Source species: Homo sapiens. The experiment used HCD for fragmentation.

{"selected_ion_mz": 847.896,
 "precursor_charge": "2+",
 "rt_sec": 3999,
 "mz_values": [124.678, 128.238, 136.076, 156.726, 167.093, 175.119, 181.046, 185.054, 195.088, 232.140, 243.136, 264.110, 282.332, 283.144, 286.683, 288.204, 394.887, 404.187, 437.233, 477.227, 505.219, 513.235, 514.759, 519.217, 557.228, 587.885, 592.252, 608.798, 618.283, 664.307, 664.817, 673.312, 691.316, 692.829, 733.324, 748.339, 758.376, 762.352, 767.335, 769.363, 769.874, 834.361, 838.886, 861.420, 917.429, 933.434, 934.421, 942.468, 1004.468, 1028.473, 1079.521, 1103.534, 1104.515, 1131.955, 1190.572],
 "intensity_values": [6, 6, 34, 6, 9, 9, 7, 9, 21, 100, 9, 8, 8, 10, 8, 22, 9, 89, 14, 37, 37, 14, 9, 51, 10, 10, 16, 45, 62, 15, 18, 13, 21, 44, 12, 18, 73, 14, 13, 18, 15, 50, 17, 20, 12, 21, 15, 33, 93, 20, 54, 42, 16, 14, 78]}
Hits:
1. YFGHSVAVTDVN[+0.9840]GDGR: 99%
Mods: deamidation on N12
Monoisotopic mass: 1693.7696 Da
Intensity explained: 64%
Organism: Homo sapiens
Measured neutral mass: 1693.777 Da
Interpreted peaks: 175.119 [y1], 232.140 [y2], 404.187 [y4], 519.217 [y5], 618.283 [y6], 733.324 [y7], 834.361 [y8], 933.434 [y9], 1004.468 [y10], 1103.534 [y11], 1190.572 [y12], 664.307 [y13++], 692.829 [y14++], 505.219 [b4], 592.252 [b5], 691.316 [b6], 762.352 [b7], 861.420 [b8], 673.312 [b6-H2O], 283.144 [a2], 477.227 [a4], 838.886 [p-H2O++], 167.093 [internal GH-CO], 195.088 [internal GH], 136.076 [Y immonium]